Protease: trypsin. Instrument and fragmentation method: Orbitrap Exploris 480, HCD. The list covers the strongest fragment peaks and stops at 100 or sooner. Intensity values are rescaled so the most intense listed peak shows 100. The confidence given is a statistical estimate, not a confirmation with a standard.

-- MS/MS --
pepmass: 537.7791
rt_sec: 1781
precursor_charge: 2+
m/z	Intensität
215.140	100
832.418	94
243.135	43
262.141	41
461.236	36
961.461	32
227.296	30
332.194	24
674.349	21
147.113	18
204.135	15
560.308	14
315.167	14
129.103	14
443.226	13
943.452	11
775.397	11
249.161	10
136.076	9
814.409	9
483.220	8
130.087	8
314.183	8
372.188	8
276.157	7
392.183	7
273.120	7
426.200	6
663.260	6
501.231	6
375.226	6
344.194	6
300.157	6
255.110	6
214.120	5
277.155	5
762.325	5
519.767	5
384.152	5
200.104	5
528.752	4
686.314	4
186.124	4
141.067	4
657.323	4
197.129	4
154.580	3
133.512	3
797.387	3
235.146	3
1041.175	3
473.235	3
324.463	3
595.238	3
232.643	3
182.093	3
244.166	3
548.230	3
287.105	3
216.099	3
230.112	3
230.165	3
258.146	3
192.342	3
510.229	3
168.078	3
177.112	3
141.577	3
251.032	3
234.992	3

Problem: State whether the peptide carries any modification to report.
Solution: No, nothing to report.

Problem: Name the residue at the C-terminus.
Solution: Lysine, written K.

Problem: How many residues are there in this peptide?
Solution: It contains 10 residues.

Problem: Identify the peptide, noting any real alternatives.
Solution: LEGTNVEQGK
Conf.: 90%
Next best: none

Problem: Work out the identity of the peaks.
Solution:
mz,ion
147.113,y1
204.135,y2
332.194,y3
461.236,y4
560.308,y5
674.349,y6
775.397,y7
832.418,y8
961.461,y9
243.135,b2
300.157,b3
129.103,y1-H2O
130.087,y1-NH3
186.124,y2-H2O
314.183,y3-H2O
315.167,y3-NH3
443.226,y4-H2O
657.323,y6-NH3
814.409,y8-H2O
943.452,y9-H2O
215.140,a2
214.120,NV internal
216.099,TN internal
255.110,GTN-H2O internal
273.120,GTN internal
372.188,GTNV internal